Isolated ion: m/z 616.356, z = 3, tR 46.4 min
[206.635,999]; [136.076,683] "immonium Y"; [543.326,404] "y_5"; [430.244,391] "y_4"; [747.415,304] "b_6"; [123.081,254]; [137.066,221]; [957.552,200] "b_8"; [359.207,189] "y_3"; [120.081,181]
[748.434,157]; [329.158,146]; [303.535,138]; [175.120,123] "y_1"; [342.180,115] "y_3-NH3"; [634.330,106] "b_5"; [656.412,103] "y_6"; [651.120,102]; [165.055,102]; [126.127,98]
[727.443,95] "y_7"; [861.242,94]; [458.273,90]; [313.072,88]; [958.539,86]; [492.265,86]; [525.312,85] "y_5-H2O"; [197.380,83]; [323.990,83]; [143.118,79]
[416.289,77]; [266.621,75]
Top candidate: VRTYNLPIYAILAPSR
Confidence: 0.99
Competing matches: none close
Formula: C86H139N23O22
Theoretical neutral mass: 1846.0465 Da
Matched intensity: 46%
Cleavages seen: 9 of 15
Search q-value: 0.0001
Organism: Pyrococcus furiosus
Observed mass: 1846.046 Da

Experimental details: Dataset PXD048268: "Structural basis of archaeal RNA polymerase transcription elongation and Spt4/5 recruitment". Sample origin: Pyrococcus furiosus. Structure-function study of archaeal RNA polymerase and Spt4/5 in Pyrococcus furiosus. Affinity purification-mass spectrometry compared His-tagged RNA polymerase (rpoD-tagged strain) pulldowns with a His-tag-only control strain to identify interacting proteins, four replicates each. Sample details: material: His-tag affinity eluate from cell lysate; genotype: His-tagged rpoD (RNA polymerase subunit D); treatment: pulldown bait: His-tagged RNA polymerase; time: 12 hours growth; medium: half-strength SME with yeast extract, peptone, pyruvate; setting: 95 °C, anaerobic. Digest: trypsin. The mass spectrometer used for acquisition was Q Exactive HF.